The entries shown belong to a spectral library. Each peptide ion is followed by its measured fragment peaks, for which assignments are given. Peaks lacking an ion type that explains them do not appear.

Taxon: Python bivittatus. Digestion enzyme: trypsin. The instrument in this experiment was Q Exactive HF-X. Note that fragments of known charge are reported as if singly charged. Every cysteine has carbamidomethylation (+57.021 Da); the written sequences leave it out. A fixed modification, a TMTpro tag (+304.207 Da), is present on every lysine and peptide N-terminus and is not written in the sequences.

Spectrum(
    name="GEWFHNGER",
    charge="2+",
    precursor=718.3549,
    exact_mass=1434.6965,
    mzs=[1435.703,175.119,110.072,945.433,824.428,961.487,305.214,491.279,677.358,612.285,595.258,361.183,1075.528,458.199],
    intensities=[100,22,16,15,11,7,7,7,6,6,5,5,4,4],
    assignment=["precursor","y1","imm H","y7","b4","b5","cleaved tag","b2","b3","y5","y5-NH3","y3","b6","y4-NH3"]
)
Confidence: 0.99

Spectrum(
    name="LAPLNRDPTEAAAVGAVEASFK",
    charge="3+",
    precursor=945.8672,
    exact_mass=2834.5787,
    mzs=[2835.584,1624.898,1852.024,1780.987,1553.860,1723.966,1084.643,685.421,451.320,756.458,885.500,418.298,1112.627,489.336,598.389,2080.135,1951.093,1482.823,1411.786,984.568,305.214,2347.256,2151.171,2418.293,390.303,1695.973,1211.695,1282.737,1055.607,1824.028,1067.618,867.490],
    intensities=[100,91,63,59,55,50,49,42,42,40,37,32,31,30,29,27,26,24,23,17,15,15,13,11,9,9,8,8,8,8,8,7],
    assignment=["precursor","b13","b16","b15","b12","b14","b7","y3","y1","y4","y5","b1","y8","b2","y2","b18","b17","b11","b10","y6","cleaved tag","y20","b19","y21","a1","a14","y9","b9","y7","a16","b7-NH3","y5-H2O"]
)
Confidence: 0.99